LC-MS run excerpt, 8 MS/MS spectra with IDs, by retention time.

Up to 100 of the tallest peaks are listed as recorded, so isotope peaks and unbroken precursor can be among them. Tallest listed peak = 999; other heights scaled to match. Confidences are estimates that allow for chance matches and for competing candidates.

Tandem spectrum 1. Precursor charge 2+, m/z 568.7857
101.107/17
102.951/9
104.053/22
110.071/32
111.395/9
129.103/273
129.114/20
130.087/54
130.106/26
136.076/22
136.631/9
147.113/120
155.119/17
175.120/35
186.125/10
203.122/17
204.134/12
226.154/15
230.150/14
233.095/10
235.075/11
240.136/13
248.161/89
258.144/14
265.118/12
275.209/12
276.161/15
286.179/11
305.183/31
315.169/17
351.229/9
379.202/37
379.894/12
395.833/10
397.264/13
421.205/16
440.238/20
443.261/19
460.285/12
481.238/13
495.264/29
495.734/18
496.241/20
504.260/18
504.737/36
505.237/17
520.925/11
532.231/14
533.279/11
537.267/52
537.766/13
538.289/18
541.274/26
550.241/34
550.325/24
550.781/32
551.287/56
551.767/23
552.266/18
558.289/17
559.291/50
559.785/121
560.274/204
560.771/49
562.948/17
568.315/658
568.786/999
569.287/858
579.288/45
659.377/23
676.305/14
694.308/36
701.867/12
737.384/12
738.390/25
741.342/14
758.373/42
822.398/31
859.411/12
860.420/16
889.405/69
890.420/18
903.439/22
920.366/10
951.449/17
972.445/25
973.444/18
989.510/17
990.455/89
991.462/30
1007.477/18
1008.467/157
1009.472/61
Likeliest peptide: KGEKDAEMTK - confident, 99%
Modified residues: none
Molecular formula: C46H81N13O18S
Mass error: +2.2 ppm
Backbone bonds with an ion: 8 of 9
Neutral mass: 1135.557 Da
Peak annotations:
- 101.11: a1
- 104.05: M immonium
- 129.10: y1-H2O
- 130.09: y1-NH3
- 130.11: y1-H2O iso1
- 147.11: y1
- 186.13: b2
- 230.15: y2-H2O
- 233.10: internal MT
- 240.14: internal EK-H2O
- 248.16: y2
- 258.14: internal EK
- 315.17: b3
- 379.20: y3
- 443.26: b4
- 495.73: b9++
- 504.74: y9++
- 505.24: y9++ iso1
- 558.29: b5
- 559.79: precursor-H2O++
- 560.27: precursor-NH3++
- 560.77: precursor-NH3++ iso1
- 568.79: precursor++
- 569.29: precursor++ iso1
- 579.29: y5
- 676.31: y6-H2O
- 694.31: y6
- 741.34: b7-NH3
- 758.37: b7
- 822.40: y7
- 889.41: b8
- 951.45: y8
- 972.45: b9-H2O
- 973.44: b9-H2O iso1
- 990.46: b9
- 991.46: b9 iso1
- 1008.47: y9
- 1009.47: y9 iso1

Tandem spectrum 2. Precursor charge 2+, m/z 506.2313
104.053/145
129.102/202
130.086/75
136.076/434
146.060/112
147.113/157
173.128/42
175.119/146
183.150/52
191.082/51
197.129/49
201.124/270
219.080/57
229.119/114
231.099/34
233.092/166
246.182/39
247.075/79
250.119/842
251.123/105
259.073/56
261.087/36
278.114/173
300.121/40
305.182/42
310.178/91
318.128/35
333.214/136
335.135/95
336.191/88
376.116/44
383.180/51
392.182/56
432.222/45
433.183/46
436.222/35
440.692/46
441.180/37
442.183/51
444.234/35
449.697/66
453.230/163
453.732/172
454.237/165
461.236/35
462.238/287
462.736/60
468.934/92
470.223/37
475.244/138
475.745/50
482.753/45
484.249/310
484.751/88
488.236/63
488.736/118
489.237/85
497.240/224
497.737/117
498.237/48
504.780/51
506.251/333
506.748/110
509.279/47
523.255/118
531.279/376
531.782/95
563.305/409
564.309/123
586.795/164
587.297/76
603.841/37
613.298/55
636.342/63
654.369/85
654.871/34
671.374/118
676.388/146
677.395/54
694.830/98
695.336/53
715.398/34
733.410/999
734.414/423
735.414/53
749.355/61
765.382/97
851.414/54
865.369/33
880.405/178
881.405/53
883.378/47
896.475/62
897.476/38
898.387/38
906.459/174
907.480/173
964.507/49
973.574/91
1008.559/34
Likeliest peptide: MDEISMASK - fairly confident, 90%
Modified residues: none
Molecular formula: C40H70N10O16S2
Mass error: +6.7 ppm
Backbone bonds with an ion: 7 of 8
Neutral mass: 1010.448 Da
Peak annotations:
- 104.05: M immonium
- 129.10: y1-H2O
- 130.09: y1-NH3
- 147.11: y1
- 219.08: a2
- 247.08: b2
- 305.18: y3
- 376.12: b3
- 436.22: y4
- 523.26: y5
- 636.34: y6
- 765.38: y7
- 880.41: y8
- 881.41: y8 iso1

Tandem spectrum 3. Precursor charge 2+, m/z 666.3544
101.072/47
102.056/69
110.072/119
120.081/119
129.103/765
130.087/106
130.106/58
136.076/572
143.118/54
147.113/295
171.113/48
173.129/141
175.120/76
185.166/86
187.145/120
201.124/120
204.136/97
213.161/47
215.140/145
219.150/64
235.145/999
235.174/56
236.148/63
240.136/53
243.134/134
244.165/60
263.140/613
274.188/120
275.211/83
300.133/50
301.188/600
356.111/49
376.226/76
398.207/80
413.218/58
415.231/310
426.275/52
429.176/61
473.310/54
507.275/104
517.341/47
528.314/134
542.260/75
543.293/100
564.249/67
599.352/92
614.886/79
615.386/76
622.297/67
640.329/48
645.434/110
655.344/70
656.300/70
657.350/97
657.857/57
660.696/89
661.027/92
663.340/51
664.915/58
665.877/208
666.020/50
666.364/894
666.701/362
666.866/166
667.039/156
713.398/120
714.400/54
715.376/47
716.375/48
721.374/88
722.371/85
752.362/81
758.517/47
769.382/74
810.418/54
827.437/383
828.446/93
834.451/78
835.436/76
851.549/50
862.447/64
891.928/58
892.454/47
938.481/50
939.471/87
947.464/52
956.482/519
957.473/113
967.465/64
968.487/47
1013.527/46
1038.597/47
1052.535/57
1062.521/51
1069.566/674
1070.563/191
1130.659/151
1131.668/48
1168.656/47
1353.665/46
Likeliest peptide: YVIENNALNPGK - confident, 99%
Modified residues: none
Molecular formula: C59H94N16O19
Mass error: +4.6 ppm
Backbone bonds with an ion: 10 of 11
Neutral mass: 1330.694 Da
Peak annotations:
- 102.06: E immonium
- 129.10: y1-H2O
- 130.09: y1-NH3
- 130.11: y1-H2O iso1
- 136.08: Y immonium
- 147.11: y1
- 185.17: internal VI-CO
- 204.14: y2
- 213.16: internal VI
- 215.14: internal IE-CO
- 235.15: a2
- 236.15: a2 iso1
- 243.13: internal IE
- 263.14: b2
- 300.13: internal NNA
- 301.19: y3
- 376.23: b3
- 398.21: y4-NH3
- 413.22: internal NNAL
- 415.23: y4
- 429.18: internal ENNA
- 528.31: y5
- 599.35: y6
- 657.35: precursor-H2O++
- 657.86: precursor-H2O++ iso1
- 713.40: y7
- 714.40: y7 iso1
- 810.42: y8-NH3
- 827.44: y8
- 828.45: y8 iso1
- 956.48: y9
- 1052.54: y10-NH3
- 1069.57: y10
- 1070.56: y10 iso1

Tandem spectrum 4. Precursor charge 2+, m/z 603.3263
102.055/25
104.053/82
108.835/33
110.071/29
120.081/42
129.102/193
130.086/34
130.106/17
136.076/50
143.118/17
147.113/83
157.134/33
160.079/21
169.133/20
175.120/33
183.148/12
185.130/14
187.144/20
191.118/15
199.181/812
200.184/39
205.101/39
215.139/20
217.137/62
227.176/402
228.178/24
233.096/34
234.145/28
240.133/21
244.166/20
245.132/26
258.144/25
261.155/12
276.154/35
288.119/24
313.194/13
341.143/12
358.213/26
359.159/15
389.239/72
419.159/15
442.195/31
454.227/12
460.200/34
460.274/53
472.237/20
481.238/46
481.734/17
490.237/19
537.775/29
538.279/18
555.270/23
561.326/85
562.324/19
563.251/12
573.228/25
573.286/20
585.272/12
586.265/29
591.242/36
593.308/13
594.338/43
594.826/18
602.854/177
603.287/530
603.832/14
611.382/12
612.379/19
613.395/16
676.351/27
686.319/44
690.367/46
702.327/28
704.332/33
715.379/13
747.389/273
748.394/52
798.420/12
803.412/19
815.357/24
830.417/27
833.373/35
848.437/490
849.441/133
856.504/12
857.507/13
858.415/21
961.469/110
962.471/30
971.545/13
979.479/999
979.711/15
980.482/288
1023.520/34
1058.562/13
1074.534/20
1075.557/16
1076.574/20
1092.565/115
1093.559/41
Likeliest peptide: IIMTGETALEK - confident, 99%
Modified residues: none
Molecular formula: C52H92N12O18S
Mass error: +0.6 ppm
Backbone bonds with an ion: 10 of 10
Neutral mass: 1204.638 Da
Peak annotations:
- 102.06: E immonium
- 104.05: M immonium
- 129.10: y1-H2O
- 130.09: y1-NH3
- 130.11: y1-H2O iso1
- 147.11: y1
- 157.13: internal AL-CO
- 185.13: internal AL
- 199.18: a2
- 200.18: a2 iso1
- 205.10: internal MT-CO
- 217.14: internal IM-CO
- 227.18: b2
- 228.18: b2 iso1
- 233.10: internal MT
- 245.13: internal IM
- 258.14: y2-H2O
- 276.15: y2
- 288.12: internal TGE
- 358.21: b3
- 359.16: internal GETA
- 389.24: y3
- 419.16: internal MTGE
- 460.27: y4
- 481.24: y9-H2O++
- 490.24: y9++
- 537.78: y10-H2O++
- 538.28: y10-H2O++ iso1
- 561.33: y5
- 690.37: y6
- 747.39: y7
- 748.39: y7 iso1
- 848.44: y8
- 849.44: y8 iso1
- 961.47: y9-H2O
- 962.47: y9-H2O iso1
- 979.48: y9
- 980.48: y9 iso1
- 1092.57: y10
- 1093.56: y10 iso1

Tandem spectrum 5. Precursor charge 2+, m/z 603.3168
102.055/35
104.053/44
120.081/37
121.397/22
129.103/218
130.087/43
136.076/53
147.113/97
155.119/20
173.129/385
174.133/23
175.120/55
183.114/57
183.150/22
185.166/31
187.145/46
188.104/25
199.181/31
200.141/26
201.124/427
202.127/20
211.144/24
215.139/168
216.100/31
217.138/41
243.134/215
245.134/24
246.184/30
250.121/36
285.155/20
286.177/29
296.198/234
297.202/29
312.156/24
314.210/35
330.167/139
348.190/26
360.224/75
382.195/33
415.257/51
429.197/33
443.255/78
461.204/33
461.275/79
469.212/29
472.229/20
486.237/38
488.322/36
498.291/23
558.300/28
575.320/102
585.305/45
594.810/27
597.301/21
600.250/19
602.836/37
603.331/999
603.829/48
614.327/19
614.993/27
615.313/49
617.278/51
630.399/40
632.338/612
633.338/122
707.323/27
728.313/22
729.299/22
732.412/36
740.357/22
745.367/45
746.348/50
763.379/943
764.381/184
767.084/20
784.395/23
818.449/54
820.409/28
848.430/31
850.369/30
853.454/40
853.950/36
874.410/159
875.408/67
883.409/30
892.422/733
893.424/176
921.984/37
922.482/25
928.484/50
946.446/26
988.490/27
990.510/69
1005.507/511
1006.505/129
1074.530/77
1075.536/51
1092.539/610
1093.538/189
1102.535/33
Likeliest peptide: ISLEMGNTNVK - confident, 99%
Modified residues: none
Molecular formula: C50H88N14O18S
Mass error: +5.7 ppm
Backbone bonds with an ion: 10 of 10
Neutral mass: 1204.619 Da
Peak annotations:
- 102.06: E immonium
- 104.05: M immonium
- 129.10: y1-H2O
- 130.09: y1-NH3
- 147.11: y1
- 173.13: a2
- 174.13: a2 iso1
- 183.11: b2-H2O
- 188.10: internal NT-CO
- 201.12: b2
- 202.13: b2 iso1
- 215.14: internal LE-CO
- 216.10: internal NT
- 243.13: internal LE
- 246.18: y2
- 296.20: b3-H2O
- 297.20: b3-H2O iso1
- 312.16: internal SLE-H2O
- 314.21: b3
- 330.17: internal SLE
- 360.22: y3
- 382.20: y7++
- 415.26: a4
- 443.26: b4
- 461.28: y4
- 558.30: y5-NH3
- 575.32: y5
- 594.81: precursor-NH3++
- 614.33: y6-H2O
- 615.31: y6-NH3
- 632.34: y6
- 633.34: y6 iso1
- 745.37: b7
- 746.35: y7-NH3
- 763.38: y7
- 764.38: y7 iso1
- 874.41: y8-H2O
- 875.41: y8-H2O iso1
- 892.42: y8
- 893.42: y8 iso1
- 988.49: y9-NH3
- 1005.51: y9
- 1006.51: y9 iso1
- 1074.53: y10-H2O
- 1075.54: y10-H2O iso1
- 1092.54: y10
- 1093.54: y10 iso1

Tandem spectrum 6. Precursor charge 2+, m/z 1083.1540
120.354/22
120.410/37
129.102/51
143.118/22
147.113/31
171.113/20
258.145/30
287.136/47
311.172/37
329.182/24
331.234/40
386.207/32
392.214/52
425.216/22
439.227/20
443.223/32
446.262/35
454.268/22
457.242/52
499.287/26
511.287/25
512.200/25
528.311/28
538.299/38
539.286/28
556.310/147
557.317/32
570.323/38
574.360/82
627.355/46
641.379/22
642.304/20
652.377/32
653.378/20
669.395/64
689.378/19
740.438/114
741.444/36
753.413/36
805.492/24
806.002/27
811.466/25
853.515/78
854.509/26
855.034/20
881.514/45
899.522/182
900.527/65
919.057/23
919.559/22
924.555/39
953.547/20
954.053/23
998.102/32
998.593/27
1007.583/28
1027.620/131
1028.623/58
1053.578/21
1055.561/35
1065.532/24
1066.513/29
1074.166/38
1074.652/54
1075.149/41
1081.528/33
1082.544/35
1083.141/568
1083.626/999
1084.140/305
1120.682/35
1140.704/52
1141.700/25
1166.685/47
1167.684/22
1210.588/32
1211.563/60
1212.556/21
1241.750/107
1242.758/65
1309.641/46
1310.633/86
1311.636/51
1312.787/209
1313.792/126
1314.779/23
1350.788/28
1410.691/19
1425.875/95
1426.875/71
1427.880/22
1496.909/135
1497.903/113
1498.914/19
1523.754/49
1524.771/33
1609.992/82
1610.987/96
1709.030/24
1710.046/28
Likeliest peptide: GISAQVIAIATIKPIDKDAIK - confident, 99%
Modified residues: none
Molecular formula: C98H173N25O29
Mass error: +4.8 ppm
Backbone bonds with an ion: 18 of 20
Neutral mass: 2164.293 Da
Peak annotations:
- 129.10: y1-H2O
- 143.12: a2
- 147.11: y1
- 171.11: b2
- 258.15: b3
- 287.14: internal SAQ
- 311.17: b4-H2O
- 329.18: b4
- 331.23: y3
- 386.21: internal SAQV
- 439.23: b5-H2O
- 446.26: y4
- 454.27: internal KPID
- 457.24: b5
- 538.30: b6-H2O
- 539.29: b6-NH3
- 556.31: b6
- 557.32: b6 iso1
- 574.36: y5
- 652.38: b7-NH3
- 653.38: b7-NH3 iso1
- 669.40: b7
- 689.38: y6
- 740.44: b8
- 741.44: b8 iso1
- 805.49: y15++
- 853.52: b9
- 855.03: y16++
- 881.51: y8-H2O
- 899.52: y8
- 900.53: y8 iso1
- 919.06: y17++
- 919.56: y17++ iso1
- 924.56: b10
- 953.55: b19++
- 954.05: b19++ iso1
- 998.10: y19++
- 1007.58: b11-H2O
- 1027.62: y9
- 1028.62: y9 iso1
- 1074.65: precursor-NH3++
- 1075.15: precursor-NH3++ iso1
- 1120.68: b12-H2O
- 1140.70: y10
- 1141.70: y10 iso1
- 1241.75: y11
- 1242.76: y11 iso1
- 1312.79: y12
- 1313.79: y12 iso1
- 1425.88: y13
- 1426.88: y13 iso1
- 1427.88: y13 iso2
- 1496.91: y14
- 1497.90: y14 iso1
- 1498.91: y14 iso2
- 1609.99: y15
- 1610.99: y15 iso1

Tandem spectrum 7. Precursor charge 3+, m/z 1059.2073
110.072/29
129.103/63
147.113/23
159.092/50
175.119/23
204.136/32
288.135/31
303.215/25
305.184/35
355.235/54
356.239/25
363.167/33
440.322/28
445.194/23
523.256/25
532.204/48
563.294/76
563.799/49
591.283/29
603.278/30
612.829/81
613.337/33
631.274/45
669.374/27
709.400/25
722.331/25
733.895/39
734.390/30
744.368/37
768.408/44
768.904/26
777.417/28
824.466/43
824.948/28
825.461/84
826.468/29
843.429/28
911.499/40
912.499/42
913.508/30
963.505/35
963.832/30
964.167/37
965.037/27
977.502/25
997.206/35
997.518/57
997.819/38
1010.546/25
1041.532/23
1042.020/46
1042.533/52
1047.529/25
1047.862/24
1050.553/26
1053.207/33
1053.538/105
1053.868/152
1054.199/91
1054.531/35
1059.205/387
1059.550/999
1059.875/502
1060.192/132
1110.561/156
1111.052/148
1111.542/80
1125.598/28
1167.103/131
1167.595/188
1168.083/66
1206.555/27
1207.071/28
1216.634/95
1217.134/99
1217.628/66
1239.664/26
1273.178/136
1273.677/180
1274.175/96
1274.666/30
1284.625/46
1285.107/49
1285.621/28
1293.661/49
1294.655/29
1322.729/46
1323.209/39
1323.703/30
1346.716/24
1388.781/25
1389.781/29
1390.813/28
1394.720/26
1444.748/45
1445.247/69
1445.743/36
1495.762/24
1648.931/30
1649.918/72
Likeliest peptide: WTDEVLVLHEVLEIEKERAEAYSMTGK - confident, 99%
Modified residues: none
Molecular formula: C141H223N35O46S
Mass error: +2.9 ppm
Backbone bonds with an ion: 12 of 26
Neutral mass: 3174.600 Da
Peak annotations:
- 110.07: H immonium
- 129.10: y1-H2O
- 147.11: y1
- 159.09: W immonium
- 204.14: y2
- 288.14: b2
- 305.18: y3
- 445.19: internal TDEV
- 523.26: y5
- 532.20: b4
- 603.28: a5
- 631.27: b5
- 744.37: b6
- 843.43: b7
- 963.51: y25+++
- 963.83: y25+++ iso1
- 964.17: y25+++ iso2
- 977.50: y17++
- 1042.02: y18++
- 1053.21: precursor-H2O+++
- 1053.54: precursor-NH3+++
- 1053.87: precursor-NH3+++ iso1
- 1054.20: precursor-NH3+++ iso2
- 1054.53: precursor-NH3+++ iso3
- 1059.21: precursor+++
- 1110.56: y19++
- 1167.10: y20++
- 1167.60: y20++ iso1
- 1216.63: y21++
- 1217.13: y21++ iso1
- 1217.63: y21++ iso2
- 1273.18: y22++
- 1273.68: y22++ iso1
- 1274.18: y22++ iso2
- 1274.67: y22++ iso3
- 1322.73: y23++
- 1444.75: y25++
- 1445.25: y25++ iso1
- 1445.74: y25++ iso2

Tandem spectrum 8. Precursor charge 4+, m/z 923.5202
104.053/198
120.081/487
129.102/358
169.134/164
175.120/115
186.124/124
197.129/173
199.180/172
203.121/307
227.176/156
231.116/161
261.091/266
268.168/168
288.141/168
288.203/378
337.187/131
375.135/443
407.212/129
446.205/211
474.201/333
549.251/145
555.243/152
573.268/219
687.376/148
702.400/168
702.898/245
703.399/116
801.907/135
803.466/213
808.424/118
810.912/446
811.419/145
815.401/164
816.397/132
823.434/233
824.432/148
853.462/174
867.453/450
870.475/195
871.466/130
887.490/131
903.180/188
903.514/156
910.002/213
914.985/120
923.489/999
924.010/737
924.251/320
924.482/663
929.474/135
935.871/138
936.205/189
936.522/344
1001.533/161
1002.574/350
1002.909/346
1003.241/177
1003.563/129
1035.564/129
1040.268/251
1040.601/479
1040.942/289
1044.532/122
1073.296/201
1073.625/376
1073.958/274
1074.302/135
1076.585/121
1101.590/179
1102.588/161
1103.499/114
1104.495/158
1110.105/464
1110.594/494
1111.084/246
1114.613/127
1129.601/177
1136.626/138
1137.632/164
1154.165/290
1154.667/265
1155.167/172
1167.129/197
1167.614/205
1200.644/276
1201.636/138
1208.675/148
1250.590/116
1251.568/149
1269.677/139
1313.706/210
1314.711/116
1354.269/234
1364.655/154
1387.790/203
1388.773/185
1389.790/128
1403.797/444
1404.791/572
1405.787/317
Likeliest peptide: MENVVITVVGVDKPGIVAEVTKVLAQNSANIVDIR - fairly confident, 90%
Modified residues: none
Molecular formula: C162H280N44O51S
Mass error: +3.4 ppm
Backbone bonds with an ion: 14 of 34
Neutral mass: 3690.052 Da
Peak annotations:
- 104.05: M immonium
- 175.12: y1
- 261.09: b2
- 268.17: internal PGI
- 288.20: y2
- 375.14: b3
- 446.21: a4
- 474.20: b4
- 573.27: b5
- 870.48: y8-NH3
- 887.49: y8
- 935.87: y27+++
- 936.21: y27+++ iso1
- 1001.53: y9
- 1002.57: y29+++
- 1002.91: y29+++ iso1
- 1003.24: y29+++ iso2
- 1040.27: y30+++
- 1040.60: y30+++ iso1
- 1040.94: y30+++ iso2
- 1073.30: y31+++
- 1073.63: y31+++ iso1
- 1073.96: y31+++ iso2
- 1074.30: y31+++ iso3
- 1129.60: y10
- 1154.17: y22++
- 1154.67: y22++ iso1
- 1155.17: y22++ iso2
- 1200.64: y11
- 1313.71: y12
- 1314.71: y12 iso1

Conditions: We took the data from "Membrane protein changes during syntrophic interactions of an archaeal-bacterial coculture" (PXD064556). Species listed for the study: Nitratidesulfovibrio vulgaris str. Hildenborough and Methanococcus maripaludis S2. The sample: treatment: monoculture; material: whole cells; medium: CCMA medium, anaerobic, 37 °C; time: stationary phase. Digestion enzyme: trypsin. Spectra were acquired by HCD fragmentation; the instrument was Orbitrap Exploris 480.